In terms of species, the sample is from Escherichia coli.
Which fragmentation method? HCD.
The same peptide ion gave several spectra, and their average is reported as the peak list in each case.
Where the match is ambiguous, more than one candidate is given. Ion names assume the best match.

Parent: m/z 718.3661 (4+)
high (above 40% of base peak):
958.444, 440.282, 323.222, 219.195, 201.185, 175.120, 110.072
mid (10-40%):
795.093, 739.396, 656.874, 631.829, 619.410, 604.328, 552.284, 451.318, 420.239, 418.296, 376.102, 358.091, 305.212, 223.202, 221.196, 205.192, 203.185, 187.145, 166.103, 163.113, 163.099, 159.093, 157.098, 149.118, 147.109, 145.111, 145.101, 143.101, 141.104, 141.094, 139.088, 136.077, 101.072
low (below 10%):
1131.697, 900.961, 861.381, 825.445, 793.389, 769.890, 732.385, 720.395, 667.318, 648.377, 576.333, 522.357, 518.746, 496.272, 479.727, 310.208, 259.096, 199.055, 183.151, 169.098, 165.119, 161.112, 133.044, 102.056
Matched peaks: imm H 110.072, y1+ 451.318, imm Y 136.077, whole tag 305.212, b8++ 631.829, b1+ 420.239, b4+ 739.396, imm E 102.056, b6++ 518.746, b3+ 576.333, imm C(cam) 133.044
Best hit: [iTRAQ8plex]-DGVYHC[Carbamidomethyl]LIC[Carbamidomethyl]DAPLFHSETK[iTRAQ8plex]
How sure: fairly confident, 90%
PTMs: an iTRAQ 8-plex tag on the N-terminus, carbamidomethylation on C6, carbamidomethylation on C9 and an iTRAQ 8-plex tag on K19 | Formula: C113[13C]14H196N32[15N]2O37S2 | Bonds covered: 6 of 18